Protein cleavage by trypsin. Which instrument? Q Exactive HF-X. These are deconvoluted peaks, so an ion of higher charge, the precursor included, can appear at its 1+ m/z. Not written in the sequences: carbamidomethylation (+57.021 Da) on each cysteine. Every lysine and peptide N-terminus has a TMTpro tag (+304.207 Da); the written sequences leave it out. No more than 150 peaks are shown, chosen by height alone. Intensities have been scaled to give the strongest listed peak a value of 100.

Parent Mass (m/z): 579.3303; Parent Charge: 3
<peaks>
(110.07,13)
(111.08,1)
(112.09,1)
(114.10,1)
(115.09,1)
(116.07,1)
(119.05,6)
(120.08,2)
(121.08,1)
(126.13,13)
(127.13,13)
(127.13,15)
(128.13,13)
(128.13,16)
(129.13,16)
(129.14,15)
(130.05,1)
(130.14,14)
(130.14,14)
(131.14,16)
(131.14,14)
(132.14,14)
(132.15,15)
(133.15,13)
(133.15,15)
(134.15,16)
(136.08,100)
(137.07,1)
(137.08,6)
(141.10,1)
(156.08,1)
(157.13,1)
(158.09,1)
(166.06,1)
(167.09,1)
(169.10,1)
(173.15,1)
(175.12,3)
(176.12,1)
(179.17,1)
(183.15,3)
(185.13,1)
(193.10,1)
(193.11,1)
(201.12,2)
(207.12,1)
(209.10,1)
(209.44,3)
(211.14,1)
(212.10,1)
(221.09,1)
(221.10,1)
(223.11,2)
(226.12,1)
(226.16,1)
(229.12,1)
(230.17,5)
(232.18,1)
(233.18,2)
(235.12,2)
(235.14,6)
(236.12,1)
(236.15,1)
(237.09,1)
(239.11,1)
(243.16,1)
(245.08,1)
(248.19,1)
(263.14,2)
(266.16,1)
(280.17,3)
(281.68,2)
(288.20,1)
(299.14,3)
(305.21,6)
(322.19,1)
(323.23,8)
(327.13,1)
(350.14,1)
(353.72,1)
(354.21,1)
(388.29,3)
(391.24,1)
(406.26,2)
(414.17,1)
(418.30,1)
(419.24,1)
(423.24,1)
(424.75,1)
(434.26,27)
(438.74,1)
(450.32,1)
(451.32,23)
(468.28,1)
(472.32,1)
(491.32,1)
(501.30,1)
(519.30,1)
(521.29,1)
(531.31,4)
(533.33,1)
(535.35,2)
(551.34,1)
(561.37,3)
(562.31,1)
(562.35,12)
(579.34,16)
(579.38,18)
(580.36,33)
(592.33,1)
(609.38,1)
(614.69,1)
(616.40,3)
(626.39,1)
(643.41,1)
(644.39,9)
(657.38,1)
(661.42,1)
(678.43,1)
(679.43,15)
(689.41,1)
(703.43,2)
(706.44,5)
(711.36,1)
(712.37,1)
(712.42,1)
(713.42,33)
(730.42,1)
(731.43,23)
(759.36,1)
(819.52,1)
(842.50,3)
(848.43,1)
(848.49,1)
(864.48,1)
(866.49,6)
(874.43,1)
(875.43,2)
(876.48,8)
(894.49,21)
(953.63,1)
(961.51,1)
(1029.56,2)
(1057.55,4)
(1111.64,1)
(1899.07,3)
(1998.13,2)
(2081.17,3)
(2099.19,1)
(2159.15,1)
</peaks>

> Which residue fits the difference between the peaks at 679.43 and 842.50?
The residue mass of tyrosine (Y) is 163.06, which matches the gap of 163.07.

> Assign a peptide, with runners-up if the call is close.
EPLSYYVEK
ID confidence: firm

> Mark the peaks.
- imm Y, 136.08
- b4-H2O+, 713.42
- b1+, 434.26
- b4+, 731.43
- y1+, 451.32
- b5+, 894.49
- reporter ion, 131.14
- reporter ion, 129.13
- reporter ion, 134.15
- reporter ion, 128.13
- reporter ion, 132.15
- y3+, 679.43
- reporter ion, 133.15
- reporter ion, 127.13
- reporter ion, 129.14
- reporter ion, 130.14
- reporter ion, 132.14
- reporter ion, 131.14
- reporter ion, 130.14
- reporter ion, 133.15
- reporter ion, 126.13
- reporter ion, 128.13
- reporter ion, 127.13
- y2-H2O+, 562.35
- b3+, 644.39
- b5-H2O+, 876.48
- a5+, 866.49
- tag ion, 305.21
- imm Y M+1, 137.08
- internal-YV-CO, 235.14
- b6+, 1057.55
- b2+, 531.31
- y4+, 842.50
- internal-YY-CO, 299.14
- a3+, 616.40
- internal-PL-CO, 183.15
- internal-LS, 201.12
- a1+, 406.26
- a4+, 703.43
- a6+, 1029.56
- y2-H2O++, 281.68
- internal-YV, 263.14
- internal-VE, 229.12
- internal-PL, 211.14
- internal-YY, 327.13
- internal-SYY, 414.17
- b3-H2O+, 626.39
- internal-YV-CO M+1, 236.15
- y3-H2O+, 661.42
- y1++, 226.16

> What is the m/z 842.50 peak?
The signal at m/z 842.50 corresponds to y4+, namely the last 4 residues (YVEK), charge 1+.

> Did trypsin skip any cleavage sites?
None were missed.

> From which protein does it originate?
Myomesin-3 (MYOM3, A0A9F2N3M7), residues 512 to 520.